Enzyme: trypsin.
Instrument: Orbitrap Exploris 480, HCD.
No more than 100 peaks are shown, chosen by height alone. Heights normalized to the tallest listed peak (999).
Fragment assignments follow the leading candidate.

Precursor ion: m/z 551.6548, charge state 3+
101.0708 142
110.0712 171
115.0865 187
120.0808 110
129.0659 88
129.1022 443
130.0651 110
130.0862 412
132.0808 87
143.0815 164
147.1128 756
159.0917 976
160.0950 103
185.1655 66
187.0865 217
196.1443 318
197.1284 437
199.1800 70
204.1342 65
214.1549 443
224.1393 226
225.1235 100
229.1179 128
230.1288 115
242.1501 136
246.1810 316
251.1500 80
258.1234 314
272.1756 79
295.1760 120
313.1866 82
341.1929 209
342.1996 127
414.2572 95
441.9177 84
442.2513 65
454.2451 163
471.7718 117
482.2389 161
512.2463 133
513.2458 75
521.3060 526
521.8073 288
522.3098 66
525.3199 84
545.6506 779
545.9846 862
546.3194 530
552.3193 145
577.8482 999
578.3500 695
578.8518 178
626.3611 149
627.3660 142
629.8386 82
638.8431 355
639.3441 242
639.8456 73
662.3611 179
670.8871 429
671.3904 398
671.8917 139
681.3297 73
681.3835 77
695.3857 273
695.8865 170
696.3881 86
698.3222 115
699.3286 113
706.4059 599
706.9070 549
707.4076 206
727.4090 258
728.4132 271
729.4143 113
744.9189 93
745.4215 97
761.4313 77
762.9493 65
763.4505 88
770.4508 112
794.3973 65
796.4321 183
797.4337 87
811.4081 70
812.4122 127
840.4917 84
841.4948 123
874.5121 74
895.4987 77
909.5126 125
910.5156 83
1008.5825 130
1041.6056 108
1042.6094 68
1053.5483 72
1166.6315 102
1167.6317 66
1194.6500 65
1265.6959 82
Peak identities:
- y(1) +K, 147.1128
- y(2) +V, 246.1810
- y(7)++, 414.2572
- y(8)++ +D, 471.7718
- y(9) +V, 1041.6056
- y(9)++, 521.3060
- y(10)++ +L, 577.8482
- y(11)++ +W, 670.8871
- y(12)++ +A, 706.4059
- y(13)++ +L, 762.9493
- b(2) +QL, 242.1501
- b(3) +A, 313.1866
- y(1)-H2O, 129.1022
- y(1)-NH3, 130.0862
- b(2)-H2O, 224.1393
- b(2)-NH3, 225.1235
- b(3)-H2O, 295.1760
- b(4)-NH3, 482.2389
- b(11)-H2O++, 638.8431
- b(12)-H2O++, 695.3857
- b(13)-H2O++, 744.9189
- a(1), 101.0708
- a(2), 214.1549
- precursor-H2O+++, 545.6506
- internal AW-CO, 230.1288
- internal AW, 258.1234
- imm(W), 159.0917
- imm(W) isotope, 160.0950
- y(9)++ isotope, 521.8073
- y(9)++ 2nd isotope, 522.3098
- precursor-H2O+++ isotope, 545.9846
- precursor-H2O+++ 2nd isotope, 546.3194
- y(10)++ isotope, 578.3500
- y(10)++ 2nd isotope, 578.8518
- b(11)-H2O++ isotope, 639.3441
- b(11)-H2O++ 2nd isotope, 639.8456
- y(11)++ isotope, 671.3904
- y(11)++ 2nd isotope, 671.8917
- b(12)-H2O++ isotope, 695.8865
- b(12)-H2O++ 2nd isotope, 696.3881
- y(12)++ isotope, 706.9070
- y(12)++ 2nd isotope, 707.4076
- b(13)-H2O++ isotope, 745.4215
- y(13)++ isotope, 763.4505
- y(9) isotope, 1042.6094
What it could be:
1) QLAWLVDRPNTLVK | near certain, 99%
Intensity explained: 67%
Source protein: Transaldolase (tal, A0AB37X7A9)
Observed mass: 1651.943 Da